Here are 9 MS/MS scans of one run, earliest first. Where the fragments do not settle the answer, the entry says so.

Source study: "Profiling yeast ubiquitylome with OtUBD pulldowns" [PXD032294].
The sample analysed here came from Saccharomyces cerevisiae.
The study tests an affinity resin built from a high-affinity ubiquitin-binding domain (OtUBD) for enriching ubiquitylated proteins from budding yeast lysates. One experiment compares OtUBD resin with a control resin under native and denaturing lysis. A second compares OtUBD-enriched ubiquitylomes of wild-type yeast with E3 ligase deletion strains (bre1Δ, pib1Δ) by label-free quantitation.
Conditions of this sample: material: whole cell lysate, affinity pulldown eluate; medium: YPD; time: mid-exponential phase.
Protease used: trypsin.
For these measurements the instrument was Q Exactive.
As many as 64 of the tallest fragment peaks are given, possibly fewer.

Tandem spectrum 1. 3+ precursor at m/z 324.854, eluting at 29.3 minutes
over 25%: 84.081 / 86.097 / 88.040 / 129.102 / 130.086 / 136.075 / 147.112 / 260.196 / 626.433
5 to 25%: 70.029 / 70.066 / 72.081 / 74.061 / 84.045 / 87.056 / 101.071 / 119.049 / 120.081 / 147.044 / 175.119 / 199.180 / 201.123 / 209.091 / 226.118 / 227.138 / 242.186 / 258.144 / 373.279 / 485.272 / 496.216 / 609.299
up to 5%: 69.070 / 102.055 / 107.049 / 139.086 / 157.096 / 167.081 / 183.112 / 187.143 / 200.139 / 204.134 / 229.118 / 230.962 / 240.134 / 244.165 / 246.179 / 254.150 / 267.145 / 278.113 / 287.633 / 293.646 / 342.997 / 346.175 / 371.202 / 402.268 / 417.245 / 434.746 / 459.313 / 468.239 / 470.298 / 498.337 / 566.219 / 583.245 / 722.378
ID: NKQNDLIK
Match probability: 80%
Could also be: none
Assignments: Imm-L/I at 86.10 | Imm-K-NH3 at 84.08 | y1-H2O at 129.10 | y1 at 147.11 | Imm-D at 88.04 | y1-NH3 at 130.09 | y2 at 260.20 | a1 at 87.06 | Imm-Q-NH3 at 84.05 | b2-NH3 at 226.12 | y3 at 373.28 | Imm-Q at 101.07 | y2-H2O at 242.19 | y1^2+ at 74.06 | y3^2+ at 187.14 | b3 at 371.20 | b5-NH3 at 583.25 | y4-H2O at 470.30

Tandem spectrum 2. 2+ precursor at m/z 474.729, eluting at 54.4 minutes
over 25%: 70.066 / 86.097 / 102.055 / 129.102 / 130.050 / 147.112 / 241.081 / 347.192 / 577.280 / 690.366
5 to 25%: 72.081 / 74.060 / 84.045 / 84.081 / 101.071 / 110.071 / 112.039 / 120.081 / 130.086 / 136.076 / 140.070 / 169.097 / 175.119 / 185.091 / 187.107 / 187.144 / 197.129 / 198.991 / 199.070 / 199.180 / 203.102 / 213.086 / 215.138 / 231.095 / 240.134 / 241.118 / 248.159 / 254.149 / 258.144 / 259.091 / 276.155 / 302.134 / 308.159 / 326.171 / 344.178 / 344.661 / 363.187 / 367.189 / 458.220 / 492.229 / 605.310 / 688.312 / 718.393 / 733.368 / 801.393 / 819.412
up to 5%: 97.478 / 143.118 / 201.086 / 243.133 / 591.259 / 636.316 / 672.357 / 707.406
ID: (+42.01)-SELTEAEK
Match probability: 99%
Could also be: none
Intensity explained: 63%
Order not shown by the fragments: T4-E5
Assignments: Imm-L/I at 86.10 | a1 at 102.06 | y5 at 577.28 | b2-H2O at 241.08 | y1-H2O at 129.10 | b1 at 130.05 | y1 at 147.11 | y6 at 690.37 | y3 at 347.19 | Imm-K-NH3 at 84.08 | Imm-E-H2O at 84.05 | int(LT) at 215.14 | y1-NH3 at 130.09 | Imm-T at 74.06 | y2-H2O at 258.14 | int(LT-H2O) at 197.13 | y2 at 276.16 | a2 at 231.10 | int(LT-CO) at 187.14 | b2 at 259.09 | y4-H2O at 458.22 | int(TEA) at 302.13 | y7-H2O at 801.39 | a3 at 344.18 | y7 at 819.41 | int(EA) at 201.09 | y6-H2O at 672.36 | int(EL) at 243.13

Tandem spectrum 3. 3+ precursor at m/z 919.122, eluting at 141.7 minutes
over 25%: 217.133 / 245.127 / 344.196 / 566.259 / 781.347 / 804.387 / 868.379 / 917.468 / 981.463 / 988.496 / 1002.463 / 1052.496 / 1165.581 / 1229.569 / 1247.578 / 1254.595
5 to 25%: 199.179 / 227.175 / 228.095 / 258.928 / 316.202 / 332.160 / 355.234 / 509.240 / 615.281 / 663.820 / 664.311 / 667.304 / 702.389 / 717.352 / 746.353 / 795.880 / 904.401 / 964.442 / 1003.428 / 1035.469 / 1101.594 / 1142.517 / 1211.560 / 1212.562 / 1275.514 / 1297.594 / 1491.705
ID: LLSGSNSEDVSASPFVIALSNTGSM(+15.99)GAK
Match probability: 90%
Could also be: none
Intensity explained: 81%
Order not shown by the fragments: S3-V10, S11-S13, P14-F15, S24-K28
Assignments: y9 at 868.38 | y10 at 981.46 | y11 at 1052.50 | y8 at 781.35 | b13-H2O at 1229.57 | int(PF) at 245.13 | int(PF-CO) at 217.13 | y9-CH4SO at 804.39 | int(PFV) at 344.20 | b13 at 1247.58 | y10-CH4SO at 917.47 | y6 at 566.26 | b10 at 1002.46 | y11-CH4SO at 988.50 | y12 at 1165.58 | b2 at 227.18 | b12-H2O at 1142.52 | y8-CH4SO at 717.35 | b15 at 1491.71 | y10-NH3 at 964.44 | y25-H2O^2+ at 1212.56 | a2 at 199.18 | y11-NH3 at 1035.47 | int(SPF) at 332.16 | y7 at 667.30 | y5 at 509.24

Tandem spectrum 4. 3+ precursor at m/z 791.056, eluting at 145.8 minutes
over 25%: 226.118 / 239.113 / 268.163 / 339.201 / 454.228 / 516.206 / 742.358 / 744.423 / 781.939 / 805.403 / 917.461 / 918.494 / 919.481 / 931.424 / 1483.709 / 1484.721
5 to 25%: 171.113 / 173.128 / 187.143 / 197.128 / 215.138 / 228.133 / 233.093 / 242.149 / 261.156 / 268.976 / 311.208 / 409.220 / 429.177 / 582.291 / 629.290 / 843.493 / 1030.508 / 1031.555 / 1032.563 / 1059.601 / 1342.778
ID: (-17.03)-QATYSLQLPQLDVPHDSFSNK
Match probability: 90%
Could also be: none
Intensity explained: 45%
Order not shown by the fragments: Q1-S5, L6-L8, P9-D12, P14-D16, S17-S19, N20-K21
Assignments: y8 at 931.42 | y16^2+ at 919.48 | b5-H2O at 516.21 | int(QLP) at 339.20 | y13^2+ at 742.36 | y13 13C at 1484.72 | y13 at 1483.71 | int(PQLD) at 454.23 | y9 at 1030.51 | b6-H2O at 629.29 | y5 at 582.29 | y2 at 261.16 | b4-H2O at 429.18

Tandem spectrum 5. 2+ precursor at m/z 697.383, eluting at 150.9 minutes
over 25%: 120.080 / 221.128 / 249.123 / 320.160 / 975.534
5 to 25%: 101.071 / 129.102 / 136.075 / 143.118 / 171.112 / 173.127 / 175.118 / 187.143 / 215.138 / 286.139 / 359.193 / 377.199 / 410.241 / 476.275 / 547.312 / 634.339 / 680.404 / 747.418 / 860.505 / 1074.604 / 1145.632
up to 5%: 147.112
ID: TFAVDLLSAVETK
Match probability: 99%
Could also be: none
Intensity explained: 87%
Order not shown by the fragments: T1-F2, E11-T12
Assignments: a2 at 221.13 | b2 at 249.12 | Imm-F at 120.08 | y9 at 975.53 | b3 at 320.16 | y6 at 634.34 | y7 at 747.42 | y11 at 1145.63 | y1-H2O at 129.10 | y5 at 547.31 | y10 at 1074.60 | int(AV) at 171.11 | y8 at 860.51 | int(AVD) at 286.14 | y3-H2O at 359.19 | y3 at 377.20 | int(AV-CO) at 143.12 | y4 at 476.28 | y1 at 147.11

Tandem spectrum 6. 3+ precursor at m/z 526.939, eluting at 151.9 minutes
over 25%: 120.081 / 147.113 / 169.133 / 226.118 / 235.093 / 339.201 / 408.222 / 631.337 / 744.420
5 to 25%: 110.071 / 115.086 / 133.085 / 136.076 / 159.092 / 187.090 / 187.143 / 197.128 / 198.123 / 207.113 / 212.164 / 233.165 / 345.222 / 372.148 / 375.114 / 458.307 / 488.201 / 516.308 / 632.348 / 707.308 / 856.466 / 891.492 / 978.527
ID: LC(+45.99)PQISFLDQQLK
Match probability: 99%
Could also be: none
Intensity explained: 67%
Order not shown by the fragments: L1-Q4, Q10-L12
Assignments: Imm-F at 120.08 | y5 at 631.34 | int(PQ) at 226.12 | y6 at 744.42 | y1 at 147.11 | a2 at 235.09 | int(PQI) at 339.20 | y4 at 516.31 | y8 at 978.53 | int(PQ-CO) at 198.12 | y7 at 891.49 | b4 at 488.20 | int(DQQ) at 372.15 | int(C(+45.99)PQ) at 375.11

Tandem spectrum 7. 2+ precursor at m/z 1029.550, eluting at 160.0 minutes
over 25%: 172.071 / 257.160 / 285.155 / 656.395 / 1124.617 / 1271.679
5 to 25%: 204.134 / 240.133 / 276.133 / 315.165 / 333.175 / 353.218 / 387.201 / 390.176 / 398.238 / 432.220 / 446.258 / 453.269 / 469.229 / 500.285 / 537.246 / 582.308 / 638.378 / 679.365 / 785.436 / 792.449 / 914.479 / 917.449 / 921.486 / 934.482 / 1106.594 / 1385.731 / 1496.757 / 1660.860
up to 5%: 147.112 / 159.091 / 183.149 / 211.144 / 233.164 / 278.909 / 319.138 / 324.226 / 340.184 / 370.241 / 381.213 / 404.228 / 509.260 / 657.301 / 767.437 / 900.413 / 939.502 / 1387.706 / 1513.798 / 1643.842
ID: GNLIFQNFPIEEPLLEGK
Match probability: 99%
Could also be: none
Intensity explained: 85%
Order not shown by the fragments: G1-N2, P9-I10, P13-L14
Assignments: y10 at 1124.62 | b3 at 285.16 | y6 at 656.40 | b2 at 172.07 | y11 at 1271.68 | a3 at 257.16 | y14 at 1660.86 | int(PIEE) at 469.23 | y2 at 204.13 | y8 at 914.48 | b4 at 398.24 | y7 at 785.44 | y12 at 1385.73 | y3 at 333.18 | int(FQ) at 276.13 | int(EPLL) at 453.27 | y3-H2O at 315.17 | y13-NH3 at 1496.76 | int(FQN) at 390.18 | y4 at 446.26 | int(FQNF) at 537.25 | b8-NH3 at 917.45 | b8 at 934.48 | y10-H2O at 1106.59 | int(PIEEPL) at 679.37 | y6-H2O at 638.38 | int(PI-CO) at 183.15 | int(PIE) at 340.18 | y1 at 147.11 | y13 at 1513.80 | int(PI) at 211.14 | b4-NH3 at 381.21 | y14-NH3 at 1643.84 | a4 at 370.24 | int(PLL) at 324.23

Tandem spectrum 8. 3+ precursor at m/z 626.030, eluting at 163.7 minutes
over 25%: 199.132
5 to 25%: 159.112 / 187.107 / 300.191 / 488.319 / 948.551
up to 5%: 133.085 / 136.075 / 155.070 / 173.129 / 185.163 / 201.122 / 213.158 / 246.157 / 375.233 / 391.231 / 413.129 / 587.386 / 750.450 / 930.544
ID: SVLVSIITDPTYVLLSR
Match probability: 90%
Could also be: none
Intensity explained: 30%
Order not shown by the fragments: S1-V2, V4-D9, P10-T11, L15-R17
Assignments: y8 at 948.55 | b3 at 300.19 | b2 at 187.11 | y4 at 488.32 | a2 at 159.11 | y5 at 587.39 | y6 at 750.45 | y8-H2O at 930.54 | y3 at 375.23 | Imm-Y at 136.08

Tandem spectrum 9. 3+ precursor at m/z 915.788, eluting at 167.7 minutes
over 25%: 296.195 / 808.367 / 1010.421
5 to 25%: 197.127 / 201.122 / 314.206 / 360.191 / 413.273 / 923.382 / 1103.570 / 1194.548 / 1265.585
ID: VTIVADQFTQYLTAALSDPSNC(+45.99)ITK
Match probability: 90%
Could also be: none
Intensity explained: 93%
Order not shown by the fragments: V1-T2, A5-Q10, Y11-T13, A15-L16, P19-K25
Assignments: y7 at 808.37 | b3-H2O at 296.20 | y9 at 1010.42 | y11 at 1194.55 | b3 at 314.21 | y8 at 923.38 | y12 at 1265.59 | b4 at 413.27 | b10 at 1103.57 | b2 at 201.12